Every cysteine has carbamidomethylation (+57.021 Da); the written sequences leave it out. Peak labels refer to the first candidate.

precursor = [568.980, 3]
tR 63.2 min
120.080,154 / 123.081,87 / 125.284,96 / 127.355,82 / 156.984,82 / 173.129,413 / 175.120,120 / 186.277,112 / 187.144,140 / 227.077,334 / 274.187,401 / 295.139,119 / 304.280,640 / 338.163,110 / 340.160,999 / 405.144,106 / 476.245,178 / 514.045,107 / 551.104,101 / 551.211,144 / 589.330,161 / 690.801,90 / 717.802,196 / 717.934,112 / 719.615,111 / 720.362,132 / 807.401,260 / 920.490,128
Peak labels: 173.129 -> a2, 274.187 -> y2, 807.401 -> y7, 476.245 -> y4, 589.330 -> y5, 720.362 -> y6, 920.490 -> y8, 175.120 -> y1
Call: SITLAEVALSMISDVR, 90%
Modified residues: none; Molecular formula: C73H129N19O25S; Cleavages seen: 7 of 15; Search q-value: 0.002; Neutral mass: 1703.918 Da; Residues the ladder does not order: S1-A8, S13-D14

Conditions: The sample analysed here came from Toxoplasma gondii GT1. Experimental condition: material: tachyzoites. Protein digestion was performed with trypsin. The measurements were made on Q Exactive.